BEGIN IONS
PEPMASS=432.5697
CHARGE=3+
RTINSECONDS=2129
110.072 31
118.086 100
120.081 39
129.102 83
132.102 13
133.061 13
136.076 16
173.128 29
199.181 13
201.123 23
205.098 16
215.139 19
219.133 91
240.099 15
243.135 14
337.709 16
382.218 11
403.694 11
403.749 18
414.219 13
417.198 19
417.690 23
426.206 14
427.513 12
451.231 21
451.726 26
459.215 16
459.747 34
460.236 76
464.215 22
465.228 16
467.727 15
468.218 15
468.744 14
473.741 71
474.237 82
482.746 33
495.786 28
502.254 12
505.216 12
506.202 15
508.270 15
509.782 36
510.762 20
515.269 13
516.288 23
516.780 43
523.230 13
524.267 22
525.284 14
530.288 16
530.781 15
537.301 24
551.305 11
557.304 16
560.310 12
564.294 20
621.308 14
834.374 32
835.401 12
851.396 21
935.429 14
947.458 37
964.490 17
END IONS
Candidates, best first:
#1 QQEHKAEIITV, 0.99
Elemental formula: C56H94N16O19 | Mass error: -0.7 ppm | Share of listed intensity explained: 44% | Cleavages seen: 5 of 10 | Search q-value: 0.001 | Species: Homo sapiens
Identified fragments:
  110.072 immonium H
  118.086 y(1)
  201.123 y(2)-H2O
  215.139 internal-IT
  219.133 y(2)
  240.099 b(2)-NH3
  243.135 internal-EI
  417.198 b(7)-H2O(2+)
  417.690 b(7)-NH3(2+)
  426.206 b(7)(2+)
  473.741 b(8)-H2O(2+)
  474.237 b(8)-NH3(2+)
  482.746 b(8)(2+)
  505.216 b(4)-H2O
  506.202 b(4)-NH3
  523.230 b(4)
  530.288 b(9)-H2O(2+)
  530.781 b(9)-NH3(2+)
  834.374 b(7)-NH3
  851.396 b(7)
  947.458 b(8)-NH3
  964.490 b(8)

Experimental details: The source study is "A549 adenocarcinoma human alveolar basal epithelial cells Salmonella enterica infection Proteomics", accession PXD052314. The study covers Escherichia coli and Homo sapiens. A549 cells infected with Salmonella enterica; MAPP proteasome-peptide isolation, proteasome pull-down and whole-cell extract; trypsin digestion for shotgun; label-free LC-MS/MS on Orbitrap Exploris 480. Sample conditions: strain: A549; material: cells. No protease was used to prepare these peptides. Data were collected with HCD fragmentation on Orbitrap Exploris 480.